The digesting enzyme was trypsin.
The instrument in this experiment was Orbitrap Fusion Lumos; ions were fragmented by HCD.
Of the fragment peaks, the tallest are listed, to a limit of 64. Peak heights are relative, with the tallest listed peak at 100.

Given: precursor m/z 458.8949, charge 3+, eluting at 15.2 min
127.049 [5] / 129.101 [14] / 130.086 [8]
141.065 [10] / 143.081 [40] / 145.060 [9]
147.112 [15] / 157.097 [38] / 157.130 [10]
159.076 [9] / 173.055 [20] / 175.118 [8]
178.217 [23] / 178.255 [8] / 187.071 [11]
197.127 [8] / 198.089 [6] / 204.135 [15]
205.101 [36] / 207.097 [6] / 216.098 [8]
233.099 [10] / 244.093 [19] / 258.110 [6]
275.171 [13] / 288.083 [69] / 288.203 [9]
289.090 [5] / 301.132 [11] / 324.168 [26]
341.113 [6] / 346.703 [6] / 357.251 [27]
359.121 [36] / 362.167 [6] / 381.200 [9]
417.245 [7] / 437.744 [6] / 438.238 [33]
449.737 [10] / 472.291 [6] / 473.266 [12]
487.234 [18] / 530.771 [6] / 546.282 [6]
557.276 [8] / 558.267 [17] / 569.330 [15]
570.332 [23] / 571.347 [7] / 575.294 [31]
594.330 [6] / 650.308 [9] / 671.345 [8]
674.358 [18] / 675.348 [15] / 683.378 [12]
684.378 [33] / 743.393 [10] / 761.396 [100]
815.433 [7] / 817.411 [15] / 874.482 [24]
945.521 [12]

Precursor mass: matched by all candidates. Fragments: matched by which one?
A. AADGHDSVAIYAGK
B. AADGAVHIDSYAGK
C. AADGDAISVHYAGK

Choice C, AADGDAISVHYAGK. Matched b and y ions by option: 7 for A, 7 for B and 15 for C.

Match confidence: 99%
Peak identities: 761.40 is y7, 288.08 is internal-DGD, 143.08 is b2, 359.12 is internal-ADGD, 438.24 is y4, 575.29 is y5, 324.17 is internal-SVH, 874.48 is y8, 244.09 is internal-ADG, 487.23 is internal-SVHY, 674.36 is y6, 558.27 is y5-NH3, 147.11 is y1, 204.14 is y2, 129.10 is y1-H2O, 275.17 is y3, 945.52 is y9, 473.27 is y9²⁺, 743.39 is y7-H2O, 381.20 is y7²⁺, 130.09 is y1-NH3, 258.11 is b3, 530.77 is y10²⁺, 437.74 is y8²⁺